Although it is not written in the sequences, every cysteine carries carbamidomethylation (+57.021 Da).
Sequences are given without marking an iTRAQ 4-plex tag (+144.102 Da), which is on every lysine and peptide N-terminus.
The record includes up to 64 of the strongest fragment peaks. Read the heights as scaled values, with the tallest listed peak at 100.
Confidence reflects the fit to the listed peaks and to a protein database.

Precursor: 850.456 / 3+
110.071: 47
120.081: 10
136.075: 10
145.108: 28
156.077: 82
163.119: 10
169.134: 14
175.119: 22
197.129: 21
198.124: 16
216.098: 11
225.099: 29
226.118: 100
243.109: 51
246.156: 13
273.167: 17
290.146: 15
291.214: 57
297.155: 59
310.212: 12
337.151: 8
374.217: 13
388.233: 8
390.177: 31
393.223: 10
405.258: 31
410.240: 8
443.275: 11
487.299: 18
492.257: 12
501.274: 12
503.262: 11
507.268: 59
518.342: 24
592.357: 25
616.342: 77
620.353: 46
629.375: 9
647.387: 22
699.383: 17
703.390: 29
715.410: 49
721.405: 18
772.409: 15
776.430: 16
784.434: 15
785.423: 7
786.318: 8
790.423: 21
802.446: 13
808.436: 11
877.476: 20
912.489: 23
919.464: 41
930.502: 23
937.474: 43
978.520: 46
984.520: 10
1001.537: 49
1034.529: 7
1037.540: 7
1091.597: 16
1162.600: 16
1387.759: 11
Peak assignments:
* 291.214 = y1 +K
* 405.258 = y2 +N
* 518.342 = y3 +L
* 647.387 = y4 +E
* 776.430 = y5 +E
* 877.476 = y6 +T
* 978.520 = y7 +T
* 1091.597 = y8 +I
* 1387.759 = y11 +PQA
* 246.156 = b1 +T
* 393.223 = b2 +F
* 507.268 = b3 +N
* 620.353 = b4 +L
* 721.405 = b5 +T
* 808.436 = b6 +S
* 937.474 = b7 +E
* 1034.529 = b8 +P
* 1162.600 = b9 +Q
* 388.233 = y2-17
* 629.375 = y4-18
* 703.390 = b5-18
* 790.423 = b6-18
* 919.464 = b7-18
* 592.357 = a4
* 297.155 = int(PQA)
* 410.240 = int(PQAI)
* 120.081 = Imm-F
* 145.108 = cleaved tag
Best hit: TFNLTSEPQPQAITTEELNK
Certainty: probable, 90%
Not ruled out: none in contention
Molecular formula: C106[13C]6H181N27[15N]2O38
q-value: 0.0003
Taxon: Mus musculus
Observed mass: 2548.346 Da
Order not shown by the fragments: P10-A12

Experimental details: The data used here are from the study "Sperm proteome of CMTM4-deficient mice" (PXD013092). Biological source: Mus musculus. Experimental condition: material: sperm; itraq mix: Cmtm4 knockout and wild type. enzyme=trypsin. For these measurements the instrument was Q Exactive.